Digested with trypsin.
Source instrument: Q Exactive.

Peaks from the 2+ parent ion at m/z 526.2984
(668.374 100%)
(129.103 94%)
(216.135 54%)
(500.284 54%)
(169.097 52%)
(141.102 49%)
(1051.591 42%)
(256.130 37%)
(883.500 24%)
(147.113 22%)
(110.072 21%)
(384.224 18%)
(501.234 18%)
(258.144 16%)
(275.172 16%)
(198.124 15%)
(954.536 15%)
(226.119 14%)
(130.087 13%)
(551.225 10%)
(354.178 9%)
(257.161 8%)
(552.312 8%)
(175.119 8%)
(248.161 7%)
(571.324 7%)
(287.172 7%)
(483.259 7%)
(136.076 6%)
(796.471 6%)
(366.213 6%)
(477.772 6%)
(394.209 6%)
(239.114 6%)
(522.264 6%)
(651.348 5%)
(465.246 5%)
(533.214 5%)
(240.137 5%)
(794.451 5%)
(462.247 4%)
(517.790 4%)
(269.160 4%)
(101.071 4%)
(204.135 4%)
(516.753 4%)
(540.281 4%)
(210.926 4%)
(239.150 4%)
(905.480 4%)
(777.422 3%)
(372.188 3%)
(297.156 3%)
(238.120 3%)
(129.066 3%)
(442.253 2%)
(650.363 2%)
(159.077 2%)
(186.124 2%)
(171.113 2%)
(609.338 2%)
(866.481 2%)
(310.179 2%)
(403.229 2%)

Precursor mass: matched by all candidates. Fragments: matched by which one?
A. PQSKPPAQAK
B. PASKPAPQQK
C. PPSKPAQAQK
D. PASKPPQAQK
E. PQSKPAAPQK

B
Looking at matched b and y ions, we get 5 for A, 17 for B, 6 for C, 14 for D and 8 for E.

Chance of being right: 0.99
Labelled peaks: [(101.071, "immonium Q"), (129.103, "y1-H2O"), (130.087, "y1-NH3"), (141.102, "a2"), (147.113, "y1"), (159.077, "internal-AS"), (169.097, "b2"), (198.124, "internal-PQ-CO"), (216.135, "internal-SK"), (226.119, "internal-PQ"), (238.120, "b3-H2O"), (256.130, "b3"), (257.161, "y2-H2O"), (258.144, "y2-NH3"), (269.160, "internal-ASK-H2O"), (275.172, "y2"), (287.172, "internal-ASK"), (297.156, "internal-APQ"), (354.178, "internal-PQQ"), (366.213, "b4-H2O"), (384.224, "b4"), (394.209, "internal-PAPQ"), (403.229, "y3"), (442.253, "y8 2+"), (477.772, "y9 2+"), (483.259, "y4-NH3"), (500.284, "y4"), (517.790, "p-NH3 2+"), (522.264, "internal-PAPQQ"), (552.312, "b6"), (571.324, "y5"), (651.348, "y6-NH3"), (668.374, "y6"), (777.422, "b8"), (796.471, "y7"), (866.481, "y8-NH3"), (883.500, "y8"), (905.480, "b9"), (954.536, "y9"), (1051.591, "p")]